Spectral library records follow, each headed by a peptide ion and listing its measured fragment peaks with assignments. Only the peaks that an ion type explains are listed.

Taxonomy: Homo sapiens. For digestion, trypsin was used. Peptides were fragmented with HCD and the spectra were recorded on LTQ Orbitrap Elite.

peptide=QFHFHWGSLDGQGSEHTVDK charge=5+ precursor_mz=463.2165
120.08; 15 "imm(F)"
127.05; 14 "internal-GS-H2O"
129.10; 58 "y(1)-H2O"
130.09; 59 "y(1)-NH3"
145.06; 15 "internal-GS"
147.11; 63 "y(1)"
159.09; 52 "imm(W)"
173.13; 12 "internal-SL-CO"
186.09; 15 "internal-GQ"
201.12; 32 "internal-SL"
229.12; 13 "internal-LD"
248.14; 12 "a(2)"
262.14; 53 "y(2)"
300.16; 17 "y(5)++"
355.68; 16 "y(6)-H2O++"
361.21; 17 "y(3)"
364.68; 12 "y(6)++"
396.17; 18 "b(3)-NH3"
408.20; 36 "y(7)++"
427.70; 27 "y(8)-H2O++"
436.71; 100 "y(8)++"
470.71; 14 "b(7)++"
491.73; 36 "y(9)-H2O++"
492.22; 71 "y(9)-NH3++"
505.22; 53 "b(8)-H2O++"
505.72; 71 "b(8)-NH3++"
514.23; 33 "b(8)++"
543.24; 12 "b(4)-NH3"
581.30; 15 "y(5)-H2O"
599.32; 31 "y(5)"
619.28; 16 "b(10)-H2O++"
619.78; 27 "b(10)-NH3++"
647.80; 31 "b(11)-H2O++"
656.80; 13 "b(11)++"
680.29; 25 "b(5)-NH3"
697.32; 18 "b(5)"
728.36; 15 "y(6)"
872.41; 13 "y(8)"
Assignment confidence: 0.99

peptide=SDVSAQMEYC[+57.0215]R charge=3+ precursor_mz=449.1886
131.08; 18 "internal-SA-CO"
133.04; 8 "imm(C(cam))"
136.08; 24 "imm(Y)"
158.09; 6 "y(1)-NH3"
159.08; 12 "internal-SA"
159.11; 4 "internal-VS-CO"
169.10; 3 "internal-VS-H2O"
175.07; 15 "a(2)"
175.12; 29 "y(1)"
187.11; 18 "internal-VS"
200.10; 7 "internal-AQ"
203.07; 27 "b(2)"
233.10; 6 "internal-ME-CO"
243.08; 4 "internal-ME-H2O"
249.61; 6 "y(3)++"
261.09; 6 "internal-ME"
284.12; 6 "b(3)-H2O"
287.13; 9 "internal-SAQ"
302.13; 22 "b(3)"
318.12; 25 "y(2)-NH3"
324.10; 4 "internal-YC[+57.0215]"
335.15; 30 "y(2)"
371.16; 19 "b(4)-H2O"
389.16; 16 "b(4)"
434.68; 7 "y(6)-H2O++"
442.19; 19 "b(5)-H2O"
460.20; 8 "b(5)"
481.19; 9 "y(3)-NH3"
498.21; 100 "y(3)"
570.25; 4 "b(6)-H2O"
571.24; 4 "b(6)-NH3"
588.26; 5 "b(6)"
609.25; 30 "y(4)-H2O"
627.25; 79 "y(4)"
741.27; 4 "y(5)-NH3"
758.29; 60 "y(5)"
869.32; 15 "y(6)-NH3"
886.35; 7 "y(6)"
957.39; 4 "y(7)"
1044.42; 7 "y(8)"
Assignment confidence: 0.99